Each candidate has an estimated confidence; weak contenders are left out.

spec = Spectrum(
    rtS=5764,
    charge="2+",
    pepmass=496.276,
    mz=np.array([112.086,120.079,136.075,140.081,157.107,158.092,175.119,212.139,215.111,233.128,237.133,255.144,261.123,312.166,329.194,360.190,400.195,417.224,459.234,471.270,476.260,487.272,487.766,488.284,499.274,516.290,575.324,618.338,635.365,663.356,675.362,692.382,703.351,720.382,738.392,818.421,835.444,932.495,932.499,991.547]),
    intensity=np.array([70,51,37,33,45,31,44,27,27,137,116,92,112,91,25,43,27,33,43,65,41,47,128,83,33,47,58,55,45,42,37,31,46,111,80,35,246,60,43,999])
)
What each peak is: 175.119 -> y1+ +R; 329.194 -> y3+ +GP; 476.260 -> y4+ +F; 575.324 -> y5+ +V; 738.392 -> y6+ +Y; 835.444 -> y7+ +P; 417.224 -> b3+ +RPY; 516.290 -> b4+ +V; 663.356 -> b5+ +F; 720.382 -> b6+ +G; 157.107 -> y1-H2O+; 158.092 -> y1-NH3+; 255.144 -> y2-NH3+; 312.166 -> y3-NH3+; 459.234 -> y4-NH3+; 818.421 -> y7-NH3+; 237.133 -> b2-NH3+; 400.195 -> b3-NH3+; 703.351 -> b6-NH3+; 635.365 -> a5+; 692.382 -> a6+; 487.272 -> precursor-H2O++; 487.766 -> precursor-NH3++; 991.547 -> precursor+; 233.128 -> PY-CO internal; 261.123 -> PY internal; 360.190 -> PYV internal; 112.086 -> Imm-R-NH3; 120.079 -> Imm-F; 136.075 -> Imm-Y
Leading candidate: RPYVFGPR
Confidence: 99%
Competing matches: none close
PTMs: none
Backbone bonds with an ion: 7 of 7
Observed mass: 990.537 Da

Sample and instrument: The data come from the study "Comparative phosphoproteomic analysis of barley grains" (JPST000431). The sample: organism: Hordeum vulgare; material: seed embryo; extract: phosphopeptide enrichment (HAMMOC). Proteins were proteolysed with trypsin. The peptides were measured on TripleTOF 5600.